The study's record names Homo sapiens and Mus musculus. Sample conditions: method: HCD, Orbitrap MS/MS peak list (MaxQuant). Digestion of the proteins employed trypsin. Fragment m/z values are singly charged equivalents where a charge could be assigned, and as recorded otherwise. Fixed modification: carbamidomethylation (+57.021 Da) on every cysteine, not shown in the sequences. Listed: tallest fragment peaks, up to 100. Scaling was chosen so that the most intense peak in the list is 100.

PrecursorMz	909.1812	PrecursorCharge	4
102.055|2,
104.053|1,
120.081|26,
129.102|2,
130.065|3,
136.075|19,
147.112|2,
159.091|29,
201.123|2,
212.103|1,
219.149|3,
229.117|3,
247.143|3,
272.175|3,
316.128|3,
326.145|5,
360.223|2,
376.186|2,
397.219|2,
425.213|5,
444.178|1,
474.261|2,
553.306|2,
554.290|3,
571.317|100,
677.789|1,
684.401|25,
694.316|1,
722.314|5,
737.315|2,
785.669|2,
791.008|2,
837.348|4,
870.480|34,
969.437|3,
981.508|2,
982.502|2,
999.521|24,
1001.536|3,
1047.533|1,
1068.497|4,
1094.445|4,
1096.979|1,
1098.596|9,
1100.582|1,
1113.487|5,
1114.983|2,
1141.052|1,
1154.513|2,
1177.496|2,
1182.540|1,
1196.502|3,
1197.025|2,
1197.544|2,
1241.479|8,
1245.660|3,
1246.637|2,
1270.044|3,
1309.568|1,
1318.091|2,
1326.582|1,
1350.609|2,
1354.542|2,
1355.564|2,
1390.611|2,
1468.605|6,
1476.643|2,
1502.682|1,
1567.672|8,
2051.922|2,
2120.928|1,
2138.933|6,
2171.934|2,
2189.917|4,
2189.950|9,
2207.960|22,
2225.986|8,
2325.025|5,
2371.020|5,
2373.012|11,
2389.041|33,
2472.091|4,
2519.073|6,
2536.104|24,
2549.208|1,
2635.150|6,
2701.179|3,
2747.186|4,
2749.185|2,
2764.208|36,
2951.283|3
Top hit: MSM[+15.9949]KEVDEQM[+15.9949]LNVQNKNSSYFVEWIPNNVK, probability 55%; alternatively M[+15.9949]SMKEVDEQM[+15.9949]LNVQNKNSSYFVEWIPNNVK, probability 45%
The site of the modification is ambiguous.
Peak labels (best match): {"y5": 571.317, "b23": 2764.208, "y7": 870.480, "b20": 2389.041, "Imm-W": 159.091, "Imm-F": 120.081, "y6": 684.401, "b21": 2536.104, "y8": 999.521, "b19-H2O": 2207.960, "Imm-Y": 136.075, "y9": 1098.596, "b10": 1241.479, "b19": 2225.986, "b13": 1567.672, "b21-NH3": 2519.073, "b12": 1468.605, "b18": 2138.933, "b22": 2635.150, "internal PNNV": 425.213, "b6": 722.314, "b20-CH4SO": 2325.025, "b20-H2O": 2371.020, "b19(2+)": 1113.487, "internal PNN": 326.145, "b9": 1094.445, "b7": 837.348, "b23-NH3": 2747.186, "b21-CH4SO": 2472.091, "internal EV": 229.117, "y5-NH3": 554.290, "internal FV": 247.143, "internal FV-CO": 219.149, "y10": 1245.660, "internal EW": 316.128, "b16(2+)": 969.437, "y1": 147.112, "b17": 2051.922, "internal FVE": 376.186, "b22(2+)": 1318.091, "internal EV-CO": 201.123, "y3": 360.223, "internal WIP": 397.219, "Imm-E": 102.055, "y8-NH3": 982.502, "y8-H2O": 981.508, "y1-H2O": 129.102, "y4": 474.261, "b11(2+)": 677.789, "internal PN": 212.103, "b22-NH3(2+)": 1309.568, "b18-H2O": 2120.928, "Imm-M": 104.053}